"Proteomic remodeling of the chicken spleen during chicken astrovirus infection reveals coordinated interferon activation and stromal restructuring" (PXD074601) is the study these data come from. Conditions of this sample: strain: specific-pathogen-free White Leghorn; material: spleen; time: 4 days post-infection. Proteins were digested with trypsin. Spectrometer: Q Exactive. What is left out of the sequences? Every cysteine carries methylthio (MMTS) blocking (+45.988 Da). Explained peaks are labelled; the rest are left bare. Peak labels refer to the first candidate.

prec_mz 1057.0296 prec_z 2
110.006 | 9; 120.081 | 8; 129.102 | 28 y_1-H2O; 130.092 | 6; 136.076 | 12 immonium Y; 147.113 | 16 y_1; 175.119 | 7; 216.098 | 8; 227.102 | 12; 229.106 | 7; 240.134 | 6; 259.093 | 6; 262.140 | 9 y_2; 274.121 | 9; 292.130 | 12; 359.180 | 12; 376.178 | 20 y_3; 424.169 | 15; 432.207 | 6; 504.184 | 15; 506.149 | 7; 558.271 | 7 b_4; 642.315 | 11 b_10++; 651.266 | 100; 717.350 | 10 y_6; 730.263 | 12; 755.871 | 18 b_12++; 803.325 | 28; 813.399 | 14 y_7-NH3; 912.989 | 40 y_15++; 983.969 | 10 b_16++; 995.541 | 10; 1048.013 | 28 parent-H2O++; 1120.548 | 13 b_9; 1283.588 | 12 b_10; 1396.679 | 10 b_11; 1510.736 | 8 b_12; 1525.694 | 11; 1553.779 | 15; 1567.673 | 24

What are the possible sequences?
1) (+42.01)-MDIRPNHTIYINNINDK - 99%

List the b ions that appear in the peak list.
b4, b9, b10, b11, b12 and b16.

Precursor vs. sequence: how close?
Computed m/z 1057.0284, giving +1.1 ppm error.

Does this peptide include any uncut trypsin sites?
None present.

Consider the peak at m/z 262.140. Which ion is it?
The ion at m/z 262.140 is y_2, corresponding to the last 2 residues (DK), charge 1+.